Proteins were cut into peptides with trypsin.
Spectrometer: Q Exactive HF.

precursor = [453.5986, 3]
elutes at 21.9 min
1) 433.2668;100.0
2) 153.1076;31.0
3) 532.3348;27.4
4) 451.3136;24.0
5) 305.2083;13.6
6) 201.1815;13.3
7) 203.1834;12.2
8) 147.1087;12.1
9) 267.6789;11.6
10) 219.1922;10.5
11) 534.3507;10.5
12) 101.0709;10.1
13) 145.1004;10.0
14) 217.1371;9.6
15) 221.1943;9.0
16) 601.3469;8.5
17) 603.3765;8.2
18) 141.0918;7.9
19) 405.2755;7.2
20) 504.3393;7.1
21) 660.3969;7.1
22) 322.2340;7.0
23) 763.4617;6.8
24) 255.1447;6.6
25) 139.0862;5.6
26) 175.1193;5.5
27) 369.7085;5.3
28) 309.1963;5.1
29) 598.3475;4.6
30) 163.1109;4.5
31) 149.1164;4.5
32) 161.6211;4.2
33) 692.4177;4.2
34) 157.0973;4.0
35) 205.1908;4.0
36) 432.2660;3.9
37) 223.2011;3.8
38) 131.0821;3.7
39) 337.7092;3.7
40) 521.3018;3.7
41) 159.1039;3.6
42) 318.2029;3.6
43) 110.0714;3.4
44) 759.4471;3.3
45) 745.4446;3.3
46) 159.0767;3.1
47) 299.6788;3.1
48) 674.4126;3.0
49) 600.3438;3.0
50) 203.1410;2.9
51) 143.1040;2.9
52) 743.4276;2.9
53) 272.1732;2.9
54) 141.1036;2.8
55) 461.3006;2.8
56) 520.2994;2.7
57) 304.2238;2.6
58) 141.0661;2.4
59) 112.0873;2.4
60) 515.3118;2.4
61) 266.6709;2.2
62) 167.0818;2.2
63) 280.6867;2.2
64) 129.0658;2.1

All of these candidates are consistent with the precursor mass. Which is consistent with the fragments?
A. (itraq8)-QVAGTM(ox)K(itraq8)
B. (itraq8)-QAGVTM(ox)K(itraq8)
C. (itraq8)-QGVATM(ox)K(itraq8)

A: (itraq8)-QVAGTM(ox)K(itraq8). Series b and y, matched ions: 7 for A, 5 for B and 5 for C.

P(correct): 99%
What each peak is: y1 451.3136, y2 598.3475, y2^2 299.6788, b1 433.2668, b2 532.3348, b3 603.3765, b4 660.3969, y2-64 534.3507, y2-64^2 267.6789, y4-64 692.4177, y4-18^2 369.7085, b2-17 515.3118, b5-18 743.4276, a1 405.2755, a2 504.3393, p-64^3 432.2660, immonium Q 101.0709, cleaved tag 305.2083